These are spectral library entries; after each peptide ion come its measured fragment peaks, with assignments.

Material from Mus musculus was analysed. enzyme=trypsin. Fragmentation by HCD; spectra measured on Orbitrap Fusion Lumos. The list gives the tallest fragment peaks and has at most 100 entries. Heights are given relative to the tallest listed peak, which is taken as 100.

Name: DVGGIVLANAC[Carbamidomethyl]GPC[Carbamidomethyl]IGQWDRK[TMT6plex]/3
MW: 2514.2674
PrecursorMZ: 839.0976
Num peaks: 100
120.0807 7
155.0815 9
178.1993 33
178.2060 24
185.1647 14
186.0873 10
187.1076 40 a2
200.1395 12
210.0254 12
213.1599 12
214.1187 8 int VGG
215.1027 17 b2
216.0978 11
226.0822 7
226.1185 8
227.1026 7
228.1342 18 int GGI
230.1701 62 whole tag
242.1135 20
244.0928 13
255.1706 11
257.1246 8 int ANA
272.1242 10 b3
282.1813 6
283.1655 10
295.1402 23
299.1715 11 int LAN
299.2078 14
309.1926 6
313.1508 11
315.1124 8 int C[Carbamidomethyl]GP
327.2029 17 int VGGI
329.1457 66 b4
343.1612 10
376.2759 100 y1
408.2241 12
414.2348 25 a5
424.2192 8 b5-H2O
442.2299 30 b5
472.2972 8
473.3286 6
475.3443 17
491.3029 9
505.3179 6
509.7852 7 y6++
515.3505 7 y2-NH3
532.3768 41 y2
541.2982 8 b6
562.3398 23
576.3918 27
663.3876 22
687.4249 6
694.8694 19 y9++
695.3708 20 y9++ M+1
704.4506 13
723.3796 33 y10++
723.8808 39 y10++ M+1
795.3827 7
803.3952 24 y11++
803.8962 61
816.4564 9 y4-NH3
821.4180 8
833.4824 8 y4
887.4246 7 y13-NH3++
887.9243 11 y13-NH3++ M+1
895.9344 23 y13++
896.4363 51
904.5662 9
922.9416 6 y14-NH3++
923.4415 13 y14-NH3++ M+1
931.4529 35 y14++
931.9542 77
937.4419 9
979.9840 13
987.9958 19 y15++
988.4963 58
1001.5355 17 y6-NH3
1018.5626 33 y6
1037.5280 6 y16++
1038.0306 33
1131.6490 10 y7
1187.7169 12
1302.7308 10
1371.7084 6 y9-NH3
1388.7306 13 y9
1389.7312 20 y9 M+1
1428.7230 8 y10-NH3
1445.7516 25 y10
1446.7528 28 y10 M+1
1519.8669 9
1605.7815 10 y11
1606.7792 14 y11 M+1
1633.7372 8
1637.7424 6
1677.8210 9
1704.7772 9
1708.7747 7
1817.8593 9
1820.8617 7
1919.9347 6
How sure: secure